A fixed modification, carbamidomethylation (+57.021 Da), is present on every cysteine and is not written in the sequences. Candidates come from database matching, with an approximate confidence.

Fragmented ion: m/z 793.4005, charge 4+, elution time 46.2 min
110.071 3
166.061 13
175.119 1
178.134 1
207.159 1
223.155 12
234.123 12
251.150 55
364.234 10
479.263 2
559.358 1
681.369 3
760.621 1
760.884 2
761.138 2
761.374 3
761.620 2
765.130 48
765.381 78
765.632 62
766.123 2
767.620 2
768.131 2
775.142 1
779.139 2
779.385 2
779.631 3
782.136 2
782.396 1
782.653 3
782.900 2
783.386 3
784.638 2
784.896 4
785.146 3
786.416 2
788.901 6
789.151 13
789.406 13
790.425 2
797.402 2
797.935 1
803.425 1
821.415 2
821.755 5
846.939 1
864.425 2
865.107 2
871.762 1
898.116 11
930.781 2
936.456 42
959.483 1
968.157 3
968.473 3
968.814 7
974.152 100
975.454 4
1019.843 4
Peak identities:
974.152 y25³⁺
765.381 y26⁴⁺ isotope
765.632 y26⁴⁺ 2nd isotope
251.150 b2
765.130 y26⁴⁺
936.456 y24³⁺
789.151 precursor-NH3⁴⁺
789.406 y14²⁺
223.155 a2
898.116 y23³⁺
364.234 b3
788.901 precursor-H2O⁴⁺
821.755 y21³⁺ isotope
1019.843 y26³⁺
681.369 y12²⁺
110.071 immonium H
479.263 b4
821.415 y21³⁺
864.425 y22³⁺
797.402 b13²⁺
175.119 y1
803.425 y7
559.358 y5
846.939 y15²⁺
Candidates:
#1 LHIDTENLREEKDSEITSTRDELLSAR 0.90
Formula: C131H220N40O51
Precursor mass error: -3.9 ppm
Intensity explained: 83%
Measured neutral mass: 3169.573 Da

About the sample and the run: Sample species: Homo sapiens. Enzymatic digestion was performed using trypsin. Fragmentation: HCD.